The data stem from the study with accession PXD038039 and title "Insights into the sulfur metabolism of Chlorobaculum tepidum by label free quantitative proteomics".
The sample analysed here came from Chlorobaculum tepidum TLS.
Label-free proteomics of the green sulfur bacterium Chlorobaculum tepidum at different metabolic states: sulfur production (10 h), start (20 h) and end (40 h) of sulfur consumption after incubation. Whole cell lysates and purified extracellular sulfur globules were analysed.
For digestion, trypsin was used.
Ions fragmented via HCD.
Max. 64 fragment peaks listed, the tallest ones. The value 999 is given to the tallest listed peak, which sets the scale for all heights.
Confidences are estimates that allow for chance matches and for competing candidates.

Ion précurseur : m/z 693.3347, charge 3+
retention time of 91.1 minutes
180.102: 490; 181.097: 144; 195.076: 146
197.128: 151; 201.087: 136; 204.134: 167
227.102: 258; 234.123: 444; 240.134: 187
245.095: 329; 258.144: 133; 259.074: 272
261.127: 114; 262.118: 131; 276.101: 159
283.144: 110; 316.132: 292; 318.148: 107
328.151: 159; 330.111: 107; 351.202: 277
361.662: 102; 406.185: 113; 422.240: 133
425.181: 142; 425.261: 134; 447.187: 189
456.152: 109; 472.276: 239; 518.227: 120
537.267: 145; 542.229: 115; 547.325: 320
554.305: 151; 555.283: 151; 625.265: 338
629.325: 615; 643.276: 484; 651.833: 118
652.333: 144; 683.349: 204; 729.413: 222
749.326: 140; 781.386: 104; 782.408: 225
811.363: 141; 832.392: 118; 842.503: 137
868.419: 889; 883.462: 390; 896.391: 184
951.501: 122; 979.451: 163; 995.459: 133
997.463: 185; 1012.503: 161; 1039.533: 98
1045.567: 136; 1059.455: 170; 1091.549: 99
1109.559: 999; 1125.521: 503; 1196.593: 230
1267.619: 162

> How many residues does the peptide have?
The peptide is 19 residues long.

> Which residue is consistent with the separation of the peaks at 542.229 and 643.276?
Delta = 101.047; match: threonine (T) (residue mass 101.048).

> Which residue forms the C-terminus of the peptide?
It is arginine (R).

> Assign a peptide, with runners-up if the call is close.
{"PM(+15.99)APETPAASPETVEEHIR": "98%"}

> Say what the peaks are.
425.261: y3
554.305: y4
683.349: y5
782.408: y6
883.462: y7
1012.503: y8
1109.559: y9
555.283: y9++
1196.593: y10
1267.619: y11
245.095: b2
316.132: b3
542.229: b5
643.276: b6
811.363: b8
1091.549: y9-H2O
181.097: b2-CH4SO
625.265: b6-H2O
240.134: internal PAA
328.151: internal PET

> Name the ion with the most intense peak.
The peak at m/z 1109.559 is assigned to y9, which represents the last 9 residues (PETVEEHIR), charge 1+.